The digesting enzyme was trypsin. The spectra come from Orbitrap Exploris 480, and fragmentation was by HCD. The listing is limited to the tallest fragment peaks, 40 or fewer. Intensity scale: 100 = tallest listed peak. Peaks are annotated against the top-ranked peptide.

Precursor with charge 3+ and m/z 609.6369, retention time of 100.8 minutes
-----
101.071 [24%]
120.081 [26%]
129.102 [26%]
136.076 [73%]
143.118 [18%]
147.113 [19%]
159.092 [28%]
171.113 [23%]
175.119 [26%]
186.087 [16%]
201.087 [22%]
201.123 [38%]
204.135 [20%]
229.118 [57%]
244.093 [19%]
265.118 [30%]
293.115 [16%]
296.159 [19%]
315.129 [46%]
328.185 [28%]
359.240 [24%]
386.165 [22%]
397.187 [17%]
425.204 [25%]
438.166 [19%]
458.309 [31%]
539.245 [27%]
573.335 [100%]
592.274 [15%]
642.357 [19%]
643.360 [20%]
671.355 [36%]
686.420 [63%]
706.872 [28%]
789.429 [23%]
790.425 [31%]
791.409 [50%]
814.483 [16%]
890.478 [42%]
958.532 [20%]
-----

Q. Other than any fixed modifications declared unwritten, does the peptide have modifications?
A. None to report.

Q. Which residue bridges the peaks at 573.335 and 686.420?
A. Gap 113.085: leucine or isoleucine (L/I), residue mass 113.084.

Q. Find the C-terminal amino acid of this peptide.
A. Arginine [R].

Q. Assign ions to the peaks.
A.
175.119,y1 +R
359.240,y3 +LA
458.309,y4 +V
573.335,y5 +D
686.420,y6 +I
814.483,y7 +Q
958.532,y9 +GS
293.115,b2 +EY
438.166,b3-H2O
265.118,a2
244.093,internal DAG
328.185,internal IDV
101.071,immonium Q
136.076,immonium Y

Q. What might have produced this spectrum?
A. EYYINDAGSQIDVLAR, probability 0.99